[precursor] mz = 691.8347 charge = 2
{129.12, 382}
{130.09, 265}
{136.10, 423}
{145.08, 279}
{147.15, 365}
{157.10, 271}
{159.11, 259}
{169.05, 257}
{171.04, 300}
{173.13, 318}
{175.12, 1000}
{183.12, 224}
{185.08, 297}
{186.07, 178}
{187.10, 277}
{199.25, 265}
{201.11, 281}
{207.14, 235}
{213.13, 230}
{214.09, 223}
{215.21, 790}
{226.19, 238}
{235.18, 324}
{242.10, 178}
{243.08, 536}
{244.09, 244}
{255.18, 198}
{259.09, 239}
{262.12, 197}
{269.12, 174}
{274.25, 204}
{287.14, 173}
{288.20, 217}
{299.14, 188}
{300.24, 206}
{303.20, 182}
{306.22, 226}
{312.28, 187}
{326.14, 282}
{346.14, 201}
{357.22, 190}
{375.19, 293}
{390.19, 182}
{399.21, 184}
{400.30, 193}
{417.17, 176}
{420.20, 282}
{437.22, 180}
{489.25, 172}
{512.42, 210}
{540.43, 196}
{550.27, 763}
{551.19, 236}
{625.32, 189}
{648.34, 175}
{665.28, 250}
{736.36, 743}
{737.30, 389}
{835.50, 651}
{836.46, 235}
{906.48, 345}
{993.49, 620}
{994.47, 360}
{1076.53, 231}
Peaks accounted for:
ion	m/z
y1	175.12
y3	437.22
y4	550.27
y5	665.28
y6	736.36
y7	835.50
y8	906.48
y9	993.49
b2	243.08
b3	390.19
y1-H2O	157.10
y3-NH3	420.20
y5-NH3	648.34
a2	215.21
y4 13C	551.19
y6 13C	737.30
y7 13C	836.46
y9 13C	994.47
Potential peptides:
1) LEM(+15.99)SAVADIFDR, almost certain
PTMs: oxidation on M3 | Molecular formula: C59H95N15O21S | Calculated monoisotopic mass: 1381.6548 Da | Mass error: +0.1 ppm | Intensity explained: 42% | Protein match: Dystonin (Dst, Q91ZU6) | Protein positions: 7058-7069 | Species: Mus musculus | Order not fixed by the main ion series: L1-E2, F10-D11

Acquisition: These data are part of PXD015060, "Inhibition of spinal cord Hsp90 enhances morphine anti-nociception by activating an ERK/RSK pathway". The biological material was derived from Mus musculus. Spectra were acquired on Orbitrap Fusion Lumos. MS2 resolution: low (0.5 m/z tolerance).